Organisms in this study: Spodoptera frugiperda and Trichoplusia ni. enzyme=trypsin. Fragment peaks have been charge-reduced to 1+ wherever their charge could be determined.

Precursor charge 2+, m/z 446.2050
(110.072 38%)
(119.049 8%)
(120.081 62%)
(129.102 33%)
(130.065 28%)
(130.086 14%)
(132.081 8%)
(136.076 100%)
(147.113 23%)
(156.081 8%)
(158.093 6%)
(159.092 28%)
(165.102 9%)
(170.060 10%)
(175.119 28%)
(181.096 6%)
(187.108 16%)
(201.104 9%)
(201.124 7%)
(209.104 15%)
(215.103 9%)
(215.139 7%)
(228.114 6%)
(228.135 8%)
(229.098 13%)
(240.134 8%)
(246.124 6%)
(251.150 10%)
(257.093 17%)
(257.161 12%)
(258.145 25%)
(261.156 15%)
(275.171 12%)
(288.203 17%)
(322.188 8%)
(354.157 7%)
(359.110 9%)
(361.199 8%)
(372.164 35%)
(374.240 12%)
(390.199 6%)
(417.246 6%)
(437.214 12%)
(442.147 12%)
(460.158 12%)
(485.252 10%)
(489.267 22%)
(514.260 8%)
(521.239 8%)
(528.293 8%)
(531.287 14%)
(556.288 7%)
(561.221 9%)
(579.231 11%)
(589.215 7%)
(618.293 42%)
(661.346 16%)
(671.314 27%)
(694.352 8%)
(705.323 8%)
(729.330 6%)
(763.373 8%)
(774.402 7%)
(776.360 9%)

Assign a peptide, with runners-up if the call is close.
WSPMENK
Estimated confidence: high

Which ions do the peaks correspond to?
618.293 is y5; 129.102 is y1-18; 159.092 is imm. W; 147.113 is y1; 261.156 is y2; 130.086 is y1-17; 521.239 is y4; 705.323 is y6; 390.199 is y3; 246.124 is a2

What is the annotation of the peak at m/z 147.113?
The peak at m/z 147.113 is assigned to y1, which represents the last residue (K), charge 1+.

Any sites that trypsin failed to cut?
Zero.

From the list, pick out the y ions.
y1, y2, y3, y4, y5 and y6.

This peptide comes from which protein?
Actin-related protein 2/3 complex subunit (arpc40, H9CTT0, Spodoptera frugiperda), residues 108 to 114 (not unique: other genes encoding it, 1).